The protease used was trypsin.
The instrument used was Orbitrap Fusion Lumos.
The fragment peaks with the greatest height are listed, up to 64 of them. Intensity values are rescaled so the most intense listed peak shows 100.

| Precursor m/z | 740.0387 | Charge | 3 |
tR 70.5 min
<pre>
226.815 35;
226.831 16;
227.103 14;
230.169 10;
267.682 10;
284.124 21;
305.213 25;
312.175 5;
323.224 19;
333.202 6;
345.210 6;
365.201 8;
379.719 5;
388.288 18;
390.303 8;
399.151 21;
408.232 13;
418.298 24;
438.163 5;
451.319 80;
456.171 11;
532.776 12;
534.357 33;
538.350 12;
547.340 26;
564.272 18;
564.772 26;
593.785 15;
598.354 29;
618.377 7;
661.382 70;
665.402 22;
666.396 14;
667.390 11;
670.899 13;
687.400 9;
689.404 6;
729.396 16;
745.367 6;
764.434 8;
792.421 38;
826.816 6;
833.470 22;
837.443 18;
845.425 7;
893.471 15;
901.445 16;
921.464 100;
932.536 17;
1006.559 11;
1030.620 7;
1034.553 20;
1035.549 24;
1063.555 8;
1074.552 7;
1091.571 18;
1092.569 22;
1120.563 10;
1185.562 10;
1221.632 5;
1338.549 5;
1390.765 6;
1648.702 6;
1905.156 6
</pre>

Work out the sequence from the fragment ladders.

Taking the precursor at m/z 740.0387 with its charge of 3+, we get a neutral mass of 2217.094 Da.

y ladder, read from the C-terminal end, beginning with water plus a proton (19.018):
y1 451.319: +432.301 = K(+304.21)
y2 598.354: +147.035 = M(+15.99)
y3 729.396: +131.042 = M
y5 901.445: +172.049 = possibly D + G
MH+ - last y ion: 1316.66 = an unresolved gap

b ladder (N-terminus first), start = proton (1.007):
b1 418.298: +417.291 = L/I with the terminal +304.21
b2 547.340: +129.042 = E
b3 661.382: +114.042 = N
b4 792.421: +131.039 = M
b5 921.464: +129.043 = E
b6 1034.553: +113.089 = L/I
b7 1091.571: +57.018 = G

Joining the ladders at b 1091.571 and y 901.445: 226.09 = possibly E + P

The steps fix [TMTpro]-LENMELG{226.09}{172.049}MM[Oxidation]K[TMTpro], where a mass stands for residues that they leave open. Any L could be I.

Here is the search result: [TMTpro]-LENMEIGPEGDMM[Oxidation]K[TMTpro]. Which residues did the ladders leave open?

The gap of 226.09 is PE, calculated 226.095.
The gap of 172.049 is GD, calculated 172.048.
The peptide's calculated mass is 2217.098 Da.

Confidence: 98%
Peak annotations:
internal PE	227.103
internal GPE	284.124
whole tag	305.213
y(3)-CH4SO++	333.202
y(3)++	365.201
a(1)	390.303
internal PEGD	399.151
b(1)	418.298
y(1)	451.319
y(2)-CH4SO	534.357
b(2)	547.340
y(7)++	564.272
y(2)	598.354
b(3)	661.382
y(3)	729.396
b(4)	792.421
y(5)-CH4SO	837.443
a(5)	893.471
y(5)	901.445
b(5)	921.464
a(6)	1006.559
b(6)	1034.553
b(6) 13C	1035.549
b(7)-NH3	1074.552
b(7)	1091.571
b(7) 13C	1092.569
y(8)-CH4SO	1120.563